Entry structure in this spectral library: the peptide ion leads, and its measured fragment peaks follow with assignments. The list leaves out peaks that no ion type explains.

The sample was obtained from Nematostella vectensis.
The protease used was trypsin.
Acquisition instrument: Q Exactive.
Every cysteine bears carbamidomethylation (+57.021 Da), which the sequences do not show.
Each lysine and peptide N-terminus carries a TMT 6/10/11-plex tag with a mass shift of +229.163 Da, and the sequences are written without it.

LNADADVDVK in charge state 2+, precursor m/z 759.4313
(230.169 100) (intact tag)
(315.258 19) (a1)
(343.253 30) (b1)
(376.274 44) (y1)
(429.301 4) (a2)
(457.296 18) (b2)
(475.343 78) (y2)
(500.337 6) (a3)
(528.333 10) (b3)
(590.369 14) (y3)
(643.359 44) (b4)
(686.404 5) (a5)
(689.436 26) (y4)
(714.396 7) (b5)
(804.465 6) (y5)
(829.422 43) (b6)
(875.500 24) (y6)
(928.490 9) (b7)
(990.526 9) (y7)
(1043.517 60) (b8)
(1061.562 8) (y8)
(1142.587 9) (b9)
(1175.609 16) (y9)
Probability correct: 99%

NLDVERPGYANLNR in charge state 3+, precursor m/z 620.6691
(102.055 16) (E immonium)
(112.087 34) (R-NH3 immonium)
(136.075 17) (Y immonium)
(155.081 9) (internal PG)
(158.092 13) (y1-NH3)
(175.118 81) (y1)
(230.169 32) (intact tag)
(272.134 14) (y2-NH3)
(344.211 22) (b1)
(385.218 9) (y3-NH3)
(457.296 13) (b2)
(572.322 100) (b3)
(587.324 17) (y5)
(671.389 26) (b4)
(800.431 19) (b5)
(887.433 14) (y8-NH3)
(904.459 96) (y8)
(928.538 12) (a6)
(939.506 11) (b6-NH3)
(956.532 31) (b6)
(1043.534 18) (y9-NH3)
(1060.560 23) (y9)
(1273.668 11) (b9)
(1288.670 77) (y11)
(1316.710 10) (a10)
(1344.705 18) (b10)
(1430.752 11) (a11)
(1458.747 55) (b11)
(1499.765 9) (y13-NH3)
Probability correct: 99%